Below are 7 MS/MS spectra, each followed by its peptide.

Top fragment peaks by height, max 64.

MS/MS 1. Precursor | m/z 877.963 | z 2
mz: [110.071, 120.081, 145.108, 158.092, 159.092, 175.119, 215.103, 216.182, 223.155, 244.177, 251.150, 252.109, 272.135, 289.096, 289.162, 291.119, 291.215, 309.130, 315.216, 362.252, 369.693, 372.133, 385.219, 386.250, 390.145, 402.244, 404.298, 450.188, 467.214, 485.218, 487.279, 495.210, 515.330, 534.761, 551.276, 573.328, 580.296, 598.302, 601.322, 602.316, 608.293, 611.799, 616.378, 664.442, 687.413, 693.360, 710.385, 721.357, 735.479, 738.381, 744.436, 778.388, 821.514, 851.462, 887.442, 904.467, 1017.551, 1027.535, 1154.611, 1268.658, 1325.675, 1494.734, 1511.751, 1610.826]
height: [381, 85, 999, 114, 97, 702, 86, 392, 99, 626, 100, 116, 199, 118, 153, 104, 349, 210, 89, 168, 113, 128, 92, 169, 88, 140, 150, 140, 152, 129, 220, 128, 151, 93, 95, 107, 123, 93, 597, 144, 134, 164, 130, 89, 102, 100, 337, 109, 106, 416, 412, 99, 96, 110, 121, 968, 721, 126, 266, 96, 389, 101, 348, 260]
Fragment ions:
110.071 → imm. H
145.108 → cleaved tag
158.092 → y1-NH3
159.092 → imm. W
175.119 → y1
216.182 → a1
223.155 → int. HL-CO
244.177 → b1
251.150 → int. HL
252.109 → int. NH
272.135 → y2-NH3
289.096 → int. C[Carbamidomethyl]GA
289.162 → y2
309.130 → int. GNH
385.219 → y3-NH3
390.145 → int. C[Carbamidomethyl]GAT
402.244 → y3
487.279 → b3
495.210 → int. WGNH
515.330 → y4
534.761 → b8 2+
573.328 → a4
601.322 → b4
611.799 → b10-H2O 2+
616.378 → y5
687.413 → y6
710.385 → a5
721.357 → b5-NH3
738.381 → b5
744.436 → y7
851.462 → b6
887.442 → y8-NH3
904.467 → y8
1017.551 → y9
1154.611 → y10
1268.658 → y11
1325.675 → y12
1494.734 → y13-NH3
1511.751 → y13
Peptide call: [iTRAQ4plex]-VWGNHLC[Carbamidomethyl]GATLLNR, probability 99%
Molecular formula: C74[13C]3H123N24[15N]O20S; Calculated monoisotopic mass: 1753.9168 Da; Bonds covered: 13 of 13; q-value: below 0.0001; Species: Mus musculus

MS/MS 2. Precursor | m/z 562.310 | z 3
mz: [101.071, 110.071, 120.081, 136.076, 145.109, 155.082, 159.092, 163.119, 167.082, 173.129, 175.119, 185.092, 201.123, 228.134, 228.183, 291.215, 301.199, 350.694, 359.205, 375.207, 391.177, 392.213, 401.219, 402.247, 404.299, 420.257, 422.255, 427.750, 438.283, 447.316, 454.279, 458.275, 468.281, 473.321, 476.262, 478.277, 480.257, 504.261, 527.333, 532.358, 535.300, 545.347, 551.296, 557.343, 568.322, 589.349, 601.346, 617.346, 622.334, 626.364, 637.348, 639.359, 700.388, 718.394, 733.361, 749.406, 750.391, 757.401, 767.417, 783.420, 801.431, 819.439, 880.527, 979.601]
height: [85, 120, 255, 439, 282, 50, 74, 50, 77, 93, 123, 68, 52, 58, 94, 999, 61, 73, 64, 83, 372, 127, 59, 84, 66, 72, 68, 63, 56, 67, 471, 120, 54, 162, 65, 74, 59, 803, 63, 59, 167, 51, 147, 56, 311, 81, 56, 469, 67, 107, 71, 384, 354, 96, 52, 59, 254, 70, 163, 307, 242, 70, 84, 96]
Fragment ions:
101.071 → imm. Q
136.076 → imm. Y
145.109 → cleaved tag
173.129 → int. TV-CO
201.123 → int. TV
228.134 → int. VQ
291.215 → y1
391.177 → b2
454.279 → y2
476.262 → a3
504.261 → b3
551.296 → y3-NH3
568.322 → y3
589.349 → a4
617.346 → b4
622.334 → y4-NH3
639.359 → y4
700.388 → b5-H2O
718.394 → b5
750.391 → y5-NH3
767.417 → y5
801.431 → b6-H2O
819.439 → b6
Peptide call: [iTRAQ4plex]-MDLLTTVQANYK[iTRAQ4plex], probability 99%
Molecular formula: C69[13C]6H125N17[15N]2O22S; Calculated monoisotopic mass: 1683.9109 Da; Bonds covered: 10 of 11; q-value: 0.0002; Species: Mus musculus

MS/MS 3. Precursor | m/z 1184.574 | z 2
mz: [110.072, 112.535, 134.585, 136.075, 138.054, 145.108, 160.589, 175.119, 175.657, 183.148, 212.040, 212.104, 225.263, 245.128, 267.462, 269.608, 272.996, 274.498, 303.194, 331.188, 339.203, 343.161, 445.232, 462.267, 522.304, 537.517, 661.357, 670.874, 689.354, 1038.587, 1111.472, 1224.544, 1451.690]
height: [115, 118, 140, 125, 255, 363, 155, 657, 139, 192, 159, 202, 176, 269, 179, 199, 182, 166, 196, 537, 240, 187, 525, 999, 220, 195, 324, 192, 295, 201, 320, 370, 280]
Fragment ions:
145.108 → cleaved tag
175.119 → y1
212.104 → int. NP
245.128 → int. PF
303.194 → a1
331.188 → b1
343.161 → int. IDN
445.232 → b2
462.267 → y4
661.357 → a4
689.354 → b4
1111.472 → y10
1224.544 → y11
1451.690 → y13
Peptide call: [iTRAQ4plex]-WNPFIDNIIASC[Carbamidomethyl]SEDTSVR, probability 90%
Molecular formula: C100[13C]3H158N27[15N]O34S; Calculated monoisotopic mass: 2367.1287 Da; Bonds covered: 8 of 18; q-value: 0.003; Species: Mus musculus

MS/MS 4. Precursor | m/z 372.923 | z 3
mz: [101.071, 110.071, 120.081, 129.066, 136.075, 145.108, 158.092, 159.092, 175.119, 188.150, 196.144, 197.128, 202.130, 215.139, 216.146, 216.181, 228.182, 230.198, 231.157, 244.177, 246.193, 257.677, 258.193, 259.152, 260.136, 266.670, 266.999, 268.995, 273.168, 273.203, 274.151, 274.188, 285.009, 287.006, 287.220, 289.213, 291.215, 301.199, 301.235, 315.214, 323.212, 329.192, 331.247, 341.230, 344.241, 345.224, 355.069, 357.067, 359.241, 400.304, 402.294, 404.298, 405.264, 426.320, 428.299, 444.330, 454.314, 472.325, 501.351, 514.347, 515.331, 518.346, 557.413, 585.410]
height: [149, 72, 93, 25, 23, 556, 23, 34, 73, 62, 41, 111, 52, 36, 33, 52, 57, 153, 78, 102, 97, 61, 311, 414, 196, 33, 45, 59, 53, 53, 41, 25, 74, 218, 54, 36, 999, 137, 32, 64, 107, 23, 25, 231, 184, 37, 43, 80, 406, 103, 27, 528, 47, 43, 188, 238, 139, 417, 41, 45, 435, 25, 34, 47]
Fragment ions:
101.071 → imm. Q
145.108 → cleaved tag
197.128 → int. TL-H2O
215.139 → int. TL
230.198 → a1
258.193 → b1
273.203 → y1-H2O
274.188 → y1-NH3
291.215 → y1
331.247 → a2
341.230 → b2-H2O
359.241 → b2
404.298 → y2
444.330 → a3
454.314 → b3-H2O
472.325 → b3
514.347 → y3-H2O
515.331 → y3-NH3
557.413 → a4
585.410 → b4
Peptide call: [iTRAQ4plex]-LTLLQLK[iTRAQ4plex], probability 99%
Molecular formula: C47[13C]6H97N11[15N]2O12; Calculated monoisotopic mass: 1115.7522 Da; Bonds covered: 6 of 6; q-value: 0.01; Species: Mus musculus

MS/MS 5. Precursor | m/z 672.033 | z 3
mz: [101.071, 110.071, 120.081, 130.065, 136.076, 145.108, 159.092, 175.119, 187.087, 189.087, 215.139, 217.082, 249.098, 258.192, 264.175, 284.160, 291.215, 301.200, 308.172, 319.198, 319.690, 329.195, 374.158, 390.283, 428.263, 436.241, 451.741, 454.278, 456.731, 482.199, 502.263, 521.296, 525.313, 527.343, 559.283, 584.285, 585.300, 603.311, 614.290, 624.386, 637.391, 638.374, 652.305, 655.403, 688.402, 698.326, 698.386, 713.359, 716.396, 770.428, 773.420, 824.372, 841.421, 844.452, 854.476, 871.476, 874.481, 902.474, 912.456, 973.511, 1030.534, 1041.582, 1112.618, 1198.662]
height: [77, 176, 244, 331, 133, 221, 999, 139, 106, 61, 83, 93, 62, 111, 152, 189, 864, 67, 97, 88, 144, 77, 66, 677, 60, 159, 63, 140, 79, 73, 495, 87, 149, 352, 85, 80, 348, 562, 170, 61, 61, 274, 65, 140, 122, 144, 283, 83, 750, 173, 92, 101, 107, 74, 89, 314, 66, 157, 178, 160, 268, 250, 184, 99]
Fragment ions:
101.071 → imm. Q
110.071 → imm. H
145.108 → cleaved tag
159.092 → imm. W
189.087 → int. DT-CO
215.139 → int. TL
217.082 → int. DT
258.192 → b1
264.175 → y3 2+
291.215 → y1
319.690 → y4-NH3 2+
390.283 → y2
436.241 → y6 2+
482.199 → int. TDQH
502.263 → b3
521.296 → y8 2+
527.343 → y3
585.300 → b4-H2O
603.311 → b4
637.391 → y4-H2O
638.374 → y4-NH3
655.403 → y4
688.402 → a5
698.386 → b5-H2O
716.396 → b5
770.428 → y5
871.476 → y6
874.481 → a6
902.474 → b6
973.511 → b7
1030.534 → b8
1041.582 → y8
1112.618 → y9
Peptide call: [iTRAQ4plex]-LEDTLWAGLTDQHVK[iTRAQ4plex], probability 99%
Molecular formula: C85[13C]6H144N22[15N]2O27; Calculated monoisotopic mass: 2013.0775 Da; Bonds covered: 13 of 14; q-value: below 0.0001; Species: Mus musculus

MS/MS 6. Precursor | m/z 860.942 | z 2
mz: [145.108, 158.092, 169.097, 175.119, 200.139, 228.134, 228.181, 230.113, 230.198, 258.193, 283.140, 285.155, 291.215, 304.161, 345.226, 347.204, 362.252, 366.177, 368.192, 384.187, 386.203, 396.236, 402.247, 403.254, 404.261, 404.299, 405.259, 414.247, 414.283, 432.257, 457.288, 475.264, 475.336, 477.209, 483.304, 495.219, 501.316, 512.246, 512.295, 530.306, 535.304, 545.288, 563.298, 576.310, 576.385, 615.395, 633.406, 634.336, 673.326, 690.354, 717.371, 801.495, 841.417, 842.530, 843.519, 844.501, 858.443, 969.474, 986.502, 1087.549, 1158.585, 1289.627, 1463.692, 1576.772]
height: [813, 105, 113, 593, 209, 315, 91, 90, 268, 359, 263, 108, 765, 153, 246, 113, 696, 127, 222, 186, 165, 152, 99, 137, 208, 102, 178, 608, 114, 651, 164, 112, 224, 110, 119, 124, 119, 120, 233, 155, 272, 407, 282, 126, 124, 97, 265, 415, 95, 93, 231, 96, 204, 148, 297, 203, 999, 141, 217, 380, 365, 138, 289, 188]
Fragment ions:
145.108 → cleaved tag
158.092 → y1-NH3
169.097 → int. PA
175.119 → y1
230.113 → int. TQ
230.198 → a1
258.193 → b1
283.140 → int. PAN
345.226 → b2
347.204 → y3
384.187 → int. PANT
404.261 → a3
414.247 → b3-H2O
432.257 → b3
475.264 → y4
512.246 → int. PANTQ
535.304 → a4
545.288 → b4-H2O
563.298 → b4
576.310 → y5
634.336 → b5
673.326 → y6-NH3
690.354 → y6
717.371 → b6-H2O
841.417 → y8-NH3
858.443 → y8
969.474 → y9-NH3
986.502 → y9
1087.549 → y10
1158.585 → y11
1289.627 → y12
1463.692 → y14
Peptide call: [iTRAQ4plex]-ISSMATQPANTQATR, probability 99%
Molecular formula: C67[13C]3H121N22[15N]O25S; Calculated monoisotopic mass: 1719.8696 Da; Bonds covered: 12 of 14; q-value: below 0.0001; Species: Mus musculus

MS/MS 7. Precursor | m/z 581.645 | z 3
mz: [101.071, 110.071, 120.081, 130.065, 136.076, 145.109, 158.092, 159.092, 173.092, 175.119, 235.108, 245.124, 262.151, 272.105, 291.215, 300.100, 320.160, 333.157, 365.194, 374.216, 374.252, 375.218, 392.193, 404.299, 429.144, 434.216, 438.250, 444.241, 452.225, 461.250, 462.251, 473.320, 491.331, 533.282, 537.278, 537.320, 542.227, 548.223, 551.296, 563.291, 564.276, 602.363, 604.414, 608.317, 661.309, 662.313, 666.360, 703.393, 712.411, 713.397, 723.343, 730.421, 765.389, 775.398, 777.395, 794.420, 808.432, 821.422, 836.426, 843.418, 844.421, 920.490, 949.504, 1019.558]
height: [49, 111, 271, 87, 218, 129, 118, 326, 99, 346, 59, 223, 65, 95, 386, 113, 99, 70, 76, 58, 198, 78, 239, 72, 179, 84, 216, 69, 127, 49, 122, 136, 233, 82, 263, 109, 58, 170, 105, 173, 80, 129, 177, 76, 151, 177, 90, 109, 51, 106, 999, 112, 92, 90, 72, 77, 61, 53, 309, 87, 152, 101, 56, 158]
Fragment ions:
101.071 → imm. Q
136.076 → imm. Y
145.109 → cleaved tag
291.215 → y1
365.194 → b2
374.252 → y2-CH4SO
434.216 → b3-H2O
438.250 → y2
452.225 → b3
473.320 → y3-CH4SO
533.282 → b4-H2O
537.320 → y3
551.296 → b4
602.363 → y4-CH4SO
608.317 → b5
666.360 → y4
723.343 → b6
730.421 → y5-CH4SO
777.395 → y5-NH3
794.420 → y5
808.432 → a7
836.426 → b7
949.504 → b8
Peptide call: [iTRAQ4plex]-GYSVGDLLQEVM[Oxidation]K[iTRAQ4plex], probability 99%
Molecular formula: C71[13C]6H127N17[15N]2O24S; Calculated monoisotopic mass: 1741.9164 Da; Bonds covered: 11 of 12; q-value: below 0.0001

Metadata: The sample was taken from Mus musculus. The sample: material: sperm; itraq mix: Cmtm4 knockout and wild type. Digestion enzyme: trypsin. Note that the instrument was Q Exactive.